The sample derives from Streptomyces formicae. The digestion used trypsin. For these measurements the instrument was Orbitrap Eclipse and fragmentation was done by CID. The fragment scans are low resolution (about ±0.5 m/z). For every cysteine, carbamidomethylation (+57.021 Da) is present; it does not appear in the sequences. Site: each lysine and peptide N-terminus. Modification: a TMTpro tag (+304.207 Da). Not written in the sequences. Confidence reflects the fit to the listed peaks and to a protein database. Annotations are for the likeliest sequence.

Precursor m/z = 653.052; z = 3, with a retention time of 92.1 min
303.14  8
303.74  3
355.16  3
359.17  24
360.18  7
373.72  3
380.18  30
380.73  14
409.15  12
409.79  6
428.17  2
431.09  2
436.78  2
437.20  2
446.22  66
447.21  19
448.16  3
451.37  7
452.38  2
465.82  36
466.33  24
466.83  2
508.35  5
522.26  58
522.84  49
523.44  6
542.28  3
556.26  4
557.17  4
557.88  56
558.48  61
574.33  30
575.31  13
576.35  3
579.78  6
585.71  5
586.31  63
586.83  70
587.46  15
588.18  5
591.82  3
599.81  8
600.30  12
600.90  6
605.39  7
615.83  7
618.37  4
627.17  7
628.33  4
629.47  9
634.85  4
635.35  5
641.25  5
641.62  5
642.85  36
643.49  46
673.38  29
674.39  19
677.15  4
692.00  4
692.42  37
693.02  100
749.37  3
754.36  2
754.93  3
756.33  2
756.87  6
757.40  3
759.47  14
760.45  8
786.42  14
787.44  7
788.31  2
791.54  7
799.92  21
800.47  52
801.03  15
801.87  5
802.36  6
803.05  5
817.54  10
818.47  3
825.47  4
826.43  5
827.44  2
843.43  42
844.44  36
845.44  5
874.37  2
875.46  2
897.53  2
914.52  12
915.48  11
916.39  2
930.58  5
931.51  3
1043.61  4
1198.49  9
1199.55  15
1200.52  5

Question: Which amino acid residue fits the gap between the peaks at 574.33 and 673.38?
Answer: Gap of 99.05 observed, consistent with residue mass 99.07 for valine (V).

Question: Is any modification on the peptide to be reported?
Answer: Nope.

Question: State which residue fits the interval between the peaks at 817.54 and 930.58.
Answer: Gap 113.04: leucine or isoleucine (L/I), residue mass 113.08.

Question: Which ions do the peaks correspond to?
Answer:
mz,ion
359.17,y3
360.18,y3 13C
446.22,y4
447.21,y4 13C
556.26,y5-H2O
557.88,b8^2+
574.33,y5
575.31,y5 13C
586.83,b9^2+
642.85,b10^2+
673.38,y6
692.42,b11^2+
786.42,y7
787.44,y7 13C
799.92,b13^2+
817.54,b5
818.47,b5 13C
825.47,y8-H2O
843.43,y8
914.52,y9
930.58,b6
931.51,b6 13C
1043.61,b7

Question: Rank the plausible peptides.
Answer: LQEAALLAGIVQSPSR
Probability correct: 99%

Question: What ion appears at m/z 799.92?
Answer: m/z 799.92, ion b13^2+, the first 13 residues (LQEAALLAGIVQS), charge 2+.

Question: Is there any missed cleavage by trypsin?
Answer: No site was missed.

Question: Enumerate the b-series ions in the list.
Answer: b5, b6, b7, b8, b9, b10, b11 and b13.